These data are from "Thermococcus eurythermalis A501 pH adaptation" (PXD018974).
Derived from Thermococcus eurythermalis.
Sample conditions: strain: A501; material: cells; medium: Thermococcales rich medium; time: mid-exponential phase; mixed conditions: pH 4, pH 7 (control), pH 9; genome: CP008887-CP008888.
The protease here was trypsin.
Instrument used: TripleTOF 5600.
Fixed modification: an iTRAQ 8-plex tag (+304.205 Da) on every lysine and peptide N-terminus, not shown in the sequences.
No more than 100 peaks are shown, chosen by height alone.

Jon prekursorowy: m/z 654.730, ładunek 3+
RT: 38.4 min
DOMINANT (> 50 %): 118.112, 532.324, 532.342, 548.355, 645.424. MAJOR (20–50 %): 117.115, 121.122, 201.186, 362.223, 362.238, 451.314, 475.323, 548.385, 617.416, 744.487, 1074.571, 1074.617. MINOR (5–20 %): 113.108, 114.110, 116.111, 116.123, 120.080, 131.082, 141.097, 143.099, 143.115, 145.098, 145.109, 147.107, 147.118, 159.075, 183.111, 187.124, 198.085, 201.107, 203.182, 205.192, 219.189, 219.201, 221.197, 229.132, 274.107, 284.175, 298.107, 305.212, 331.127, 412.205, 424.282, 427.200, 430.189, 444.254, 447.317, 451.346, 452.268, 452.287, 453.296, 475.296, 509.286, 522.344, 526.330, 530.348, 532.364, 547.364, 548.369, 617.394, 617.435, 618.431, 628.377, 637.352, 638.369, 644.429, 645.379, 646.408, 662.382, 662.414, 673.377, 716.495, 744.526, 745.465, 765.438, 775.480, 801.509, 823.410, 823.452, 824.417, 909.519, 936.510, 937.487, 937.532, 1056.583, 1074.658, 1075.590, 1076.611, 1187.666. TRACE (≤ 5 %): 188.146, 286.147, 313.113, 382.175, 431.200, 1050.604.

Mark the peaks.
113.108: reporter ion; 114.110: reporter ion; 116.111: reporter ion; 116.123: reporter ion; 117.115: reporter ion; 118.112: reporter ion; 121.122: reporter ion; 274.107: TGD internal; 305.212: intact tag; 331.127: GTGD internal; 362.238: b1; 447.317: a2; 451.314: y1; 475.323: b2; 532.342: b3; 548.369: y2; 617.435: a4; 618.431: a4 M+1; 645.379: y3-NH3; 645.424: b4; 662.414: y3; 716.495: a5; 744.487: b5; 775.480: y4; 801.509: b6; 1056.583: b9-H2O; 1074.617: b9; 1187.666: b10

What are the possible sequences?
GLGIVGTGDILNPK - very high, 99%

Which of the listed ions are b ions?
b1, b2, b3, b4, b5, b6, b9 and b10.

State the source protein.
Phosphotransferase (TEU_07155, A0A097QUG8), residues 34 to 47.

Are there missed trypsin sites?
No, none.

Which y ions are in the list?
y1, y2, y3 and y4.